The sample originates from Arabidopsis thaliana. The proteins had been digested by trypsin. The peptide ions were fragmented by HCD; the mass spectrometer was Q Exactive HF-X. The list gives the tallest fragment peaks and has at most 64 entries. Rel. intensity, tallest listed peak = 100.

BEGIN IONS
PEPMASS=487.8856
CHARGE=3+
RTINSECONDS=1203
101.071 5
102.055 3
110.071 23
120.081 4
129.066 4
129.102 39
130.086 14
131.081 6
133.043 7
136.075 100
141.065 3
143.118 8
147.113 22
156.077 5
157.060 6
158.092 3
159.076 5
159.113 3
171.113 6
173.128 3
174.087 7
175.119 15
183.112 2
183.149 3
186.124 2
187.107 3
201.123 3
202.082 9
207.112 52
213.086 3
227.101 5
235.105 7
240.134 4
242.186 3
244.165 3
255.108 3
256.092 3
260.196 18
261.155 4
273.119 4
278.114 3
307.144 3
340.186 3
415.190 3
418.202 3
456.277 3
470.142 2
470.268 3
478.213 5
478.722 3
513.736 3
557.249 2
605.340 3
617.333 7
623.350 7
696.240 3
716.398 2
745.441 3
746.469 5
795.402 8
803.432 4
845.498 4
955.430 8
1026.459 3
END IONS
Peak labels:
147.113  y(1) +K
260.196  y(2) +L
623.350  y(5) +HPE
795.402  y(7) +GD
955.430  y(8) +C(+57.02)
478.213  y(8)^2
1026.459  y(9) +A
513.736  y(9)^2
557.249  y(10)^2 +S
235.105  b(2) +AY
129.102  y(1)-H2O
130.086  y(1)-NH3
242.186  y(2)-H2O
605.340  y(5)-H2O
207.112  a(2)
131.081  int SA-CO
141.065  int SA-H2O
159.076  int SA
174.087  int NS-CO
202.082  int NS
227.101  int PE
255.108  int NSA-H2O
273.119  int NSA
278.114  int YN
340.186  int PEL
470.142  int C(+57.02)GDH
102.055  imm E
110.071  imm H
133.043  imm C(cam)
136.075  imm Y
Sequence: AYNSAC(+57.02)GDHPELK
How sure: 0.99
Modifications: carbamidomethylation on C6
Calculated monoisotopic mass: 1460.6354 Da
Error: -0.3 ppm
Explained intensity: 73%
Bonds covered: 8 of 12
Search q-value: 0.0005
Protein match: UPF0496 protein At3g28290 (At3g28290, P0DI78)
Position in protein: 17-29